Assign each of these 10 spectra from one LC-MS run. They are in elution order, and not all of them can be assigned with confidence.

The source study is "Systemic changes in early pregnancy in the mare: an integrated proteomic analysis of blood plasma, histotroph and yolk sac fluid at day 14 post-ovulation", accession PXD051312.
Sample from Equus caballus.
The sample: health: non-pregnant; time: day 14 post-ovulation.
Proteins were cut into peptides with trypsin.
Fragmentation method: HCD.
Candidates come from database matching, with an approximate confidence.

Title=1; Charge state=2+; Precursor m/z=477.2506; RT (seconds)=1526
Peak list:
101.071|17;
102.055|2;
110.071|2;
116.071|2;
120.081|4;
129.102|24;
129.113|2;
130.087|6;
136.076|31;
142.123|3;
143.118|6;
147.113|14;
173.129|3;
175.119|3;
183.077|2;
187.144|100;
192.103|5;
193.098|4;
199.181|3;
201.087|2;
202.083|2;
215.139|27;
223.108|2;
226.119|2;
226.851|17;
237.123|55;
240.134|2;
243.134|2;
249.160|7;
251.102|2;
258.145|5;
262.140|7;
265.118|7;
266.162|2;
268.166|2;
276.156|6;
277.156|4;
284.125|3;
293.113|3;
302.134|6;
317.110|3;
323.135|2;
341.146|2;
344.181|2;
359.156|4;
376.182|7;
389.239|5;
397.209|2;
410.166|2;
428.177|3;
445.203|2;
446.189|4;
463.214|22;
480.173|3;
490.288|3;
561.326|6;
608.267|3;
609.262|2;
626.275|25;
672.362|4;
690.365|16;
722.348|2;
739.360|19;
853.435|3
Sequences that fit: {"TLIYSNN(deam)K": "99%"}
Mods: deamidation on N7; Share of listed intensity explained: 58%; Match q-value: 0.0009
Ion assignments: 129.10 (y1-18); 130.09 (y1-17); 136.08 (immonium Y); 147.11 (y1); 187.14 (a2); 202.08 (int(SN)); 215.14 (b2); 223.11 (y4-18^2); 249.16 (int(IY-28)); 251.10 (int(YS)); 262.14 (y2); 277.16 (int(IY)); 317.11 (int(SNN(deam))); 359.16 (y3-17); 376.18 (y3); 445.20 (y4-18); 446.19 (y4-17); 463.21 (y4); 480.17 (int(YSNN(deam))); 608.27 (y5-18); 626.28 (y5); 739.36 (y6)

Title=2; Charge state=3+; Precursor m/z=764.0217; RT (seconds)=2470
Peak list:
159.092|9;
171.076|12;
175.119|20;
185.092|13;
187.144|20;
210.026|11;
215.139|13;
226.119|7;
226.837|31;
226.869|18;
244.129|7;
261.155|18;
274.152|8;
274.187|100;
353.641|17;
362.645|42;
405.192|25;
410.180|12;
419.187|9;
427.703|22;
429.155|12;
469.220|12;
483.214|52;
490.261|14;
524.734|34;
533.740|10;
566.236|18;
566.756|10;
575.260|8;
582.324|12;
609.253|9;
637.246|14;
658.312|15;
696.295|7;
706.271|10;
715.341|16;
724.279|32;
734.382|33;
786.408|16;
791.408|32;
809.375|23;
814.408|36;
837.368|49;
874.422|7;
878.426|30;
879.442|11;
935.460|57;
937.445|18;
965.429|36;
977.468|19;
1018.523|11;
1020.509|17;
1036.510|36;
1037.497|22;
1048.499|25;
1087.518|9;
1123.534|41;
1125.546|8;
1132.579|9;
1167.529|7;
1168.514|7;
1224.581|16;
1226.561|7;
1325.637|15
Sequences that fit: {"C(pyrocam)ERHASLQTTSTGSGPFTDVR": "70%"}
Ion assignments: 175.12 (y1); 274.19 (y2); 353.64 (b6-18^2); 362.65 (b6^2); 410.18 (b7-18^2); 419.19 (b7^2); 429.16 (b3); 483.21 (b8^2); 490.26 (y4); 524.73 (b9-18^2); 533.74 (b9^2); 575.26 (b10-18^2); 609.25 (a5); 637.25 (b5); 706.27 (b6-18); 724.28 (b6); 734.38 (y6); 791.41 (y7); 809.38 (a7); 837.37 (b7); 878.43 (y8); 935.46 (y9); 965.43 (b8); 1036.51 (y10); 1123.53 (y11); 1167.53 (b10); 1224.58 (y12); 1325.64 (y13)

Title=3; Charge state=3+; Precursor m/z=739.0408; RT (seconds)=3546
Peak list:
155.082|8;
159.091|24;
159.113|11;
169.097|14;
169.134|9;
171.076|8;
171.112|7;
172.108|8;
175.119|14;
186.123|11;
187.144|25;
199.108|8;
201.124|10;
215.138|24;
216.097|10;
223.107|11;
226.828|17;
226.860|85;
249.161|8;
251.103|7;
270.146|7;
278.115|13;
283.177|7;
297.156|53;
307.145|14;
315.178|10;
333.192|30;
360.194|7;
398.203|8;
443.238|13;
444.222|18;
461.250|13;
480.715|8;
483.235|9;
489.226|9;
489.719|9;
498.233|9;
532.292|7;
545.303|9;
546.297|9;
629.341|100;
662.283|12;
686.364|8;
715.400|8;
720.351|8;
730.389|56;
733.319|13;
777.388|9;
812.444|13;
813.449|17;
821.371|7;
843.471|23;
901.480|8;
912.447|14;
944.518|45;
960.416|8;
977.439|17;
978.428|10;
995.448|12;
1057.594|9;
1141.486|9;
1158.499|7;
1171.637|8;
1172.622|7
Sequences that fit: {"QSN(deam)GKYAASSYLTLTPAQWK": "95%"}
Mods: deamidation on N3; Share of listed intensity explained: 65%; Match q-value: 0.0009
Ion assignments: 159.09 (immonium W); 169.10 (int(PA)); 171.11 (int(TP-28)); 186.12 (int(GK)); 187.14 (int(LT-28)); 199.11 (int(TP)); 215.14 (int(LT)); 216.10 (b2); 223.11 (int(SY-28)); 251.10 (int(SY)); 270.15 (int(TPA)); 297.16 (int(PAQ)); 315.18 (y5^2); 333.19 (y2); 398.20 (int(TPAQ)); 443.24 (y3-18); 444.22 (y3-17); 461.25 (y3); 483.24 (int(PAQW)); 489.23 (b10-18^2); 489.72 (b10-17^2); 498.23 (b10^2); 532.29 (y4); 629.34 (y5); 662.28 (b6-17); 730.39 (y6); 733.32 (b7-17); 821.37 (b8); 843.47 (y7); 944.52 (y8); 977.44 (b10-18); 978.43 (b10-17); 995.45 (b10); 1057.59 (y9); 1141.49 (b11-17); 1158.50 (b11)

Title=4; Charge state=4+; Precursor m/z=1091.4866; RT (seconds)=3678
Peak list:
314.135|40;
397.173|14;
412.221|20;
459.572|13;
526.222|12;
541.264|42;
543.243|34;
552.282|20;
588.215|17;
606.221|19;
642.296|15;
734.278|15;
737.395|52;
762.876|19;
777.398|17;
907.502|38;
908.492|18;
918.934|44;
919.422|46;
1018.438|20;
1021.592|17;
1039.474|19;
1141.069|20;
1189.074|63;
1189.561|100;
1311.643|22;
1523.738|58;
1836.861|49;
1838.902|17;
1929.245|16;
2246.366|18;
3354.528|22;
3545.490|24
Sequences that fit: {"C(cam)SETQQSFSNSSPTDTQVPSVQEPSEPDC(cam)MLGIGKGYQGK selected as M+2": "35%", "C(cam)SETQQSFSN(deam)SSPTDTQVPSVQEPSEPDC(cam)MLGIGKGYQGK selected as M+1": "15%"}
Ion assignments (first sequence): 314.14 (int(PTD)); 412.22 (int(QVPS)); 541.26 (int(PSVQE)); 543.24 (int(PTDTQ)); 552.28 (y5); 588.22 (b5-18); 606.22 (b5); 734.28 (b6); 737.40 (y7); 907.50 (y9); 918.93 (y17^2); 1189.07 (y22^2); 1311.64 (y12); 1523.74 (y14); 1836.86 (y17)

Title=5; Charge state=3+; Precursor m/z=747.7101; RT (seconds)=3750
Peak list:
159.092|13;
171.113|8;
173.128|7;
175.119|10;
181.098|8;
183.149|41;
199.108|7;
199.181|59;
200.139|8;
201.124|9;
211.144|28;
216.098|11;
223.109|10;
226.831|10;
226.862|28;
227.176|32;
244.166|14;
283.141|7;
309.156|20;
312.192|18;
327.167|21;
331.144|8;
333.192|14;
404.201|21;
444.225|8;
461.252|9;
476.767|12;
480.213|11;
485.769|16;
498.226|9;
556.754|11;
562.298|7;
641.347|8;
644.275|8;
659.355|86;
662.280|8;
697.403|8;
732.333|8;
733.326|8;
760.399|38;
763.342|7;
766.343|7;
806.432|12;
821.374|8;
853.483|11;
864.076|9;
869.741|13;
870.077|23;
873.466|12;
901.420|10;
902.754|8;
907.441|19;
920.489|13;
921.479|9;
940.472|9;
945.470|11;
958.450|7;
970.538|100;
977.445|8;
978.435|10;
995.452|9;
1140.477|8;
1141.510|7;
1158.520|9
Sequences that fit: {"QSN(deam)GKYAASSYLPLTPTQWK": "95%"}
Mods: deamidation on N3; Share of listed intensity explained: 54%; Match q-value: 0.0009
Ion assignments: 159.09 (immonium W); 171.11 (int(TP-28)); 181.10 (int(TP-18)); 183.15 (int(LP-28)); 199.11 (int(TP)); 211.14 (int(LP)); 216.10 (b2); 309.16 (int(PTQ-18)); 312.19 (int(PLT)); 327.17 (int(PTQ)); 333.19 (y2); 444.23 (y3-17); 461.25 (y3); 476.77 (y8-18^2); 485.77 (y8^2); 498.23 (b10^2); 562.30 (y4); 641.35 (y5-18); 659.36 (y5); 662.28 (b6-17); 732.33 (b7-18); 733.33 (b7-17); 760.40 (y6); 821.37 (b8); 970.54 (y8); 977.45 (b10-18); 995.45 (b10); 1158.52 (b11)

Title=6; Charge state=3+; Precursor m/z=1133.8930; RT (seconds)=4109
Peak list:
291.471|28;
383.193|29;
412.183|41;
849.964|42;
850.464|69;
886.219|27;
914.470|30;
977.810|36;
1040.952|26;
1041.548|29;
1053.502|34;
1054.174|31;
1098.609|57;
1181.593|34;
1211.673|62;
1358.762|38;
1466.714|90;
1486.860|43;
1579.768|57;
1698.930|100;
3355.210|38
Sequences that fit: {"LKPEPDAQC(cam)AAFQ(deam)EDPDKFLGKYLYEVAR": "45%", "LKPEPDAQ(deam)C(cam)AAFQEDPDKFLGKYLYEVAR": "40%", "LKPEPDAQC(cam)AAFQEDPDKFLGKYLYEVAR selected as M+1": "5%"}
Ion assignments (first sequence): 849.96 (y14^2); 850.46 (y14^2 iso1); 1098.61 (y9); 1181.59 (b11); 1211.67 (y10); 1358.76 (y11); 1466.71 (y25^2); 1486.86 (y12); 1579.77 (y27^2); 1698.93 (y14)

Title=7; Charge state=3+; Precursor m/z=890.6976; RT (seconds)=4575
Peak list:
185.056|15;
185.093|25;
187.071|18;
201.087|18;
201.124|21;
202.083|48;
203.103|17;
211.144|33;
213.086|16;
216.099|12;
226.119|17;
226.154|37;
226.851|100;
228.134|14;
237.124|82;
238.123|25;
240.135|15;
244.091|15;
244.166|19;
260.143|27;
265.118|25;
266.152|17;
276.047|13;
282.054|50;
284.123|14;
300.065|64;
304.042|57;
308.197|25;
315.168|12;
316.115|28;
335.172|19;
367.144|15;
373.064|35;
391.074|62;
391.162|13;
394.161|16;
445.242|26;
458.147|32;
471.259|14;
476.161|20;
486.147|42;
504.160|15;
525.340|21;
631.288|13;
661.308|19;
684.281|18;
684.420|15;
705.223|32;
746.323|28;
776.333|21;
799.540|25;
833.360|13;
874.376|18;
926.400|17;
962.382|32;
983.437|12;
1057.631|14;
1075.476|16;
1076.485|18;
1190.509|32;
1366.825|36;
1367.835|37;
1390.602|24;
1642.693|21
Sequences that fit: {"C(pyrocam)C(cam)SINSPPLYC(cam)DSEIDAEMKNSP": "40%"}
Ion assignments: 185.09 (y2-18); 203.10 (y2); 276.05 (a2); 304.04 (b2); 308.20 (int(PPL)); 315.17 (int(SIN)); 316.12 (int(DAE)); 373.06 (b3-18); 391.07 (b3); 445.24 (y4); 471.26 (int(PPLY)); 476.16 (a4); 486.15 (b4-18); 504.16 (b4); 631.29 (int(PPLYC(cam))); 746.32 (int(PPLYC(cam)D)); 926.40 (y16-17^2); 983.44 (y17^2)

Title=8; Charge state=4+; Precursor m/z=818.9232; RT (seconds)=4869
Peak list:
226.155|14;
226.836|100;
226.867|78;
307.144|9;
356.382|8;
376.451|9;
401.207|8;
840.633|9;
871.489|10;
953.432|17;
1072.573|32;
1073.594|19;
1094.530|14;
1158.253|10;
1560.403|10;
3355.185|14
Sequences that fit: {"VFGFC(cam)RADLSYDVGVSALEIPKDIVVNC(cam)K selected as M+1": "60%"}
Ion assignments: 307.14 (y2); 871.49 (y16^2); 953.43 (b8); 1072.57 (y9)

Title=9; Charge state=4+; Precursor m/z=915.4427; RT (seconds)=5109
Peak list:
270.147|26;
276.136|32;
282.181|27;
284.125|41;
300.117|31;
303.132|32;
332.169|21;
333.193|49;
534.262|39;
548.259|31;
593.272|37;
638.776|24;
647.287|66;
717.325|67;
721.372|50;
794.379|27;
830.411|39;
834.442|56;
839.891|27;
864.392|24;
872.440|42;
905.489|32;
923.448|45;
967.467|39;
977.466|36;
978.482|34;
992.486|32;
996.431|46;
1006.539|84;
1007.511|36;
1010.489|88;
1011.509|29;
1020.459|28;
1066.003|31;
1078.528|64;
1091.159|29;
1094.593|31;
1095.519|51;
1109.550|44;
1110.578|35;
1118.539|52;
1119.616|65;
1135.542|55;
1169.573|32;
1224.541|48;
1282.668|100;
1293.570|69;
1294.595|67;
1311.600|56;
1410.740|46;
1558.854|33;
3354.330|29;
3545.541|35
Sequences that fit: {"N(deam)SVNELSHNVESISQSSSSNFQYITALKEMWK": "75%", "NSVNELSHN(deam)VESISQSSSSNFQYITALKEMWK": "5%", "NSVN(deam)ELSHNVESISQSSSSNFQYITALKEMWK": "5%"}
Ion assignments (first sequence): 276.14 (int(FQ)); 284.13 (b3-18); 333.19 (y2); 548.26 (b10^2); 593.27 (y4); 647.29 (b12-18^2); 721.37 (y5); 834.44 (y6); 864.39 (b8-18); 905.49 (y7); 923.45 (y15^2); 996.43 (b9); 1006.54 (y8); 1010.49 (y17^2); 1066.00 (y18-17^2); 1095.52 (b10); 1119.62 (y9); 1224.54 (b11); 1282.67 (y10); 1293.57 (b12-18); 1311.60 (b12); 1410.74 (y11)

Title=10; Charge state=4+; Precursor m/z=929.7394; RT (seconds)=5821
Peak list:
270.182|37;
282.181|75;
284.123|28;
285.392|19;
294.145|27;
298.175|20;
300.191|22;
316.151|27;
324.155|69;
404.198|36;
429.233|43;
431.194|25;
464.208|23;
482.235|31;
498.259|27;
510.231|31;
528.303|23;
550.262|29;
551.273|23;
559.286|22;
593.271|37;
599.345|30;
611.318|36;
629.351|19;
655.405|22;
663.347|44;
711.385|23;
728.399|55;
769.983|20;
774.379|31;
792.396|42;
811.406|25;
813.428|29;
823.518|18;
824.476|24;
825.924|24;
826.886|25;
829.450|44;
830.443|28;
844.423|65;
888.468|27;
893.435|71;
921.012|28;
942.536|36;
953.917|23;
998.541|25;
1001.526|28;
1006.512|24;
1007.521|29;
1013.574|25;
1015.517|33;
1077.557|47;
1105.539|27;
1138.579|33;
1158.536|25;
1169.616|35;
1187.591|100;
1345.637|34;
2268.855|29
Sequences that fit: {"VSLLSDLLPADFKSQLQTAPPEWTALTEIQQM(ox)K selected as M+1": "90%"}
Mods: oxidation on M32; Share of listed intensity explained: 41%; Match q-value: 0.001
Ion assignments: 282.18 (b3-18); 284.12 (int(PAD)); 294.15 (y2); 300.19 (b3); 316.15 (int(LSD)); 324.16 (int(PPE)); 404.20 (y3-18); 429.23 (int(LLSD)); 510.23 (int(PPEW)); 550.26 (y4); 559.29 (int(PADFK)); 599.35 (y5-64); 663.35 (y5); 774.38 (y6-18); 792.40 (y6); 844.42 (y14^2); 893.44 (y7); 1006.51 (y8); 1007.52 (y8 iso1); 1077.56 (y9)